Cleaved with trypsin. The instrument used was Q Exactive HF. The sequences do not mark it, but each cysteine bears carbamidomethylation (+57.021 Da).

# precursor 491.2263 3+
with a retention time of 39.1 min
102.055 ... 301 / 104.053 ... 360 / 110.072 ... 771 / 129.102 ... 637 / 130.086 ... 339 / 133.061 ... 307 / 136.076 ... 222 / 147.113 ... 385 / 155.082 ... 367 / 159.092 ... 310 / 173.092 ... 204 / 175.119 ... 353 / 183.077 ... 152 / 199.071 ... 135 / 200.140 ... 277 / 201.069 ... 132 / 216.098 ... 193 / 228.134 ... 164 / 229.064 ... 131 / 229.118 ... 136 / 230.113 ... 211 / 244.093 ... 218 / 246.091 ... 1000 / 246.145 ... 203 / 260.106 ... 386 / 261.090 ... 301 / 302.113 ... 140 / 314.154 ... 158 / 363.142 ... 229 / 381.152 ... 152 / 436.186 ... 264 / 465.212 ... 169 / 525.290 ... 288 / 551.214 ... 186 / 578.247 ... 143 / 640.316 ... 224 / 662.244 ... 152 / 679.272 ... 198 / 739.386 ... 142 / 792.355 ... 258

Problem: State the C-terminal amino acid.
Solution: Lysine (K)

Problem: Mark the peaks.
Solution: [(110.072, "H immonium"), (129.102, "y1-H2O"), (147.113, "y1"), (130.086, "y1-NH3"), (102.055, "a1"), (436.186, "y3"), (792.355, "y6"), (363.142, "int. ENH-H2O"), (173.092, "a2"), (679.272, "y5"), (551.214, "y4"), (465.212, "y7++"), (662.244, "y5-NH3"), (381.152, "int. ENH"), (183.077, "b2-H2O"), (578.247, "y9-NH3++")]

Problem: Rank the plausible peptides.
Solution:
  EAVENHLQDCEK | probable, 90%